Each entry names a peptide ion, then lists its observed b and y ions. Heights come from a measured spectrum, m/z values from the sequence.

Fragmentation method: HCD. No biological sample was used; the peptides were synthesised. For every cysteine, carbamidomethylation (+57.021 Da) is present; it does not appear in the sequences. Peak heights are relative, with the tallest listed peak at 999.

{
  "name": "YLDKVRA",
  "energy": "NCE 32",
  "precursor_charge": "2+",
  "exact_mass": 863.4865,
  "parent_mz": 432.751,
  "ms2": [[237.163, 20, "y4++"], [246.156, 30, "y2"], [277.155, 80, "b2"], [294.677, 60, "y5++"], [345.224, 110, "y3"], [351.219, 190, "y6++"], [392.182, 10, "b3"], [473.319, 300, "y4"], [588.346, 999, "y5"], [701.430, 300, "y6"]]
}

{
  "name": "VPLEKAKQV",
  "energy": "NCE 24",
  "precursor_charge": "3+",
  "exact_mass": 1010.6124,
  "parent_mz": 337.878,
  "ms2": [[118.086, 20, "y1"], [246.145, 20, "y2"], [351.711, 10, "y6++"], [374.240, 20, "y3"], [408.253, 100, "y7++"], [439.255, 10, "b4"], [445.277, 30, "y4"], [447.774, 50, "b8++"], [456.779, 999, "y8++"], [573.372, 50, "y5"], [702.414, 120, "y6"], [815.499, 60, "y7"]]
}

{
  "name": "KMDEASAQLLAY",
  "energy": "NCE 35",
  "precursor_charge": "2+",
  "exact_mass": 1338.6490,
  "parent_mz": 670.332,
  "ms2": [[182.081, 909, "y1"], [253.118, 500, "y2"], [331.644, 20, "b6++"], [367.163, 80, "b7++"], [375.170, 60, "b3"], [431.192, 140, "b8++"], [487.734, 110, "b9++"], [504.212, 50, "b4"], [575.249, 110, "b5"], [662.281, 160, "b6"], [733.319, 240, "b7"], [861.377, 999, "b8"], [974.461, 739, "b9"], [1087.545, 100, "b10"], [1158.582, 30, "b11"]]
}

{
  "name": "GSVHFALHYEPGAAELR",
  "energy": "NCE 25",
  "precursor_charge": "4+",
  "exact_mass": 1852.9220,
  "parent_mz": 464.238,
  "ms2": [[145.061, 20, "b2"], [175.119, 80, "y1"], [244.645, 180, "y4++"], [280.164, 40, "y5++"], [288.203, 410, "y2"], [357.201, 20, "y7++"], [381.188, 50, "b4"], [413.537, 10, "b11+++"], [417.246, 589, "y3"], [425.222, 50, "b8++"], [488.283, 599, "y4"], [506.754, 60, "b9++"], [528.257, 20, "b5"], [537.607, 10, "y14+++"], [559.320, 130, "y5"], [571.275, 789, "b10++"], [571.783, 470, "y10++"], [599.294, 20, "b6"], [616.341, 50, "y6"], [619.801, 50, "b11++"], [648.312, 999, "b12++"], [683.831, 450, "b13++"], [712.378, 20, "b7"], [713.394, 10, "y7"], [719.349, 80, "b14++"], [849.437, 30, "b8"], [1012.500, 30, "b9"], [1141.542, 70, "b10"], [1142.559, 50, "y10"]]
}

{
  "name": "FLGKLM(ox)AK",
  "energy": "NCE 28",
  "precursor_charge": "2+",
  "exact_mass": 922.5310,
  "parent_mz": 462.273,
  "ms2": [[147.113, 230, "y1"], [218.150, 60, "y2"], [261.160, 170, "b2"], [332.197, 130, "y6++"], [365.185, 40, "y3"], [388.739, 280, "y7++"], [478.269, 140, "y4"], [606.364, 50, "y5"], [663.386, 999, "y6"], [776.470, 160, "y7"]]
}

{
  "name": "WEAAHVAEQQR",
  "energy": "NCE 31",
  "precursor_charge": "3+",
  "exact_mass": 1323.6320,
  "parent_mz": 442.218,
  "ms2": [[175.119, 90, "y1"], [298.135, 30, "b5++"], [303.178, 60, "y2"], [316.129, 40, "b2"], [365.696, 20, "y6++"], [387.166, 10, "b3"], [431.236, 180, "y3"], [434.225, 460, "y7++"], [469.744, 150, "y8++"], [505.262, 210, "y9++"], [560.279, 290, "y4"], [569.784, 390, "y10++"], [595.262, 40, "b5"], [631.316, 999, "y5"], [730.384, 430, "y6"], [867.443, 60, "y7"], [938.480, 20, "y8"]]
}

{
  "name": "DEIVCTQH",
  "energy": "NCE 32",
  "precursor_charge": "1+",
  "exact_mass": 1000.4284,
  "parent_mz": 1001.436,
  "ms2": [[156.077, 659, "y1"], [245.077, 589, "b2"], [284.135, 190, "y2"], [358.161, 999, "b3"], [385.183, 549, "y3"], [457.229, 440, "b4"], [545.214, 729, "y4"], [617.260, 160, "b5"], [644.282, 250, "y5"], [718.308, 100, "b6"], [886.409, 90, "y7"]]
}

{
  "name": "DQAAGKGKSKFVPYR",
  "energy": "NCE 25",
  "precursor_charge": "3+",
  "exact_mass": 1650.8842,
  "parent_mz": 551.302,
  "ms2": [[175.119, 40, "y1"], [244.093, 500, "b2"], [315.130, 190, "b3"], [386.167, 50, "b4"], [405.237, 20, "y6++"], [435.235, 220, "y3"], [443.188, 10, "b5"], [448.753, 70, "y7++"], [486.267, 260, "b10++"], [534.303, 110, "y4"], [541.311, 100, "y9++"], [559.801, 80, "b11++"], [605.359, 40, "y10++"], [609.336, 210, "b12++"], [633.870, 310, "y11++"], [669.388, 470, "y12++"], [681.372, 220, "y5"], [704.907, 999, "y13++"], [739.394, 20, "b14++"], [756.400, 50, "b8"], [809.467, 10, "y6"], [896.499, 20, "y7"]]
}

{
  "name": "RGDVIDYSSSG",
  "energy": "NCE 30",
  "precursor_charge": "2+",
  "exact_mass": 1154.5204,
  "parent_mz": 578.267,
  "ms2": [[163.071, 559, "y2"], [250.103, 150, "y3"], [271.158, 30, "b5++"], [328.672, 70, "b6++"], [329.157, 50, "b3"], [337.135, 50, "y4"], [410.203, 80, "b7++"], [428.225, 110, "b4"], [453.719, 100, "b8++"], [500.199, 20, "y5"], [541.309, 290, "b5"], [656.336, 999, "b6"], [819.400, 440, "b7"], [906.432, 410, "b8"], [993.464, 330, "b9"]]
}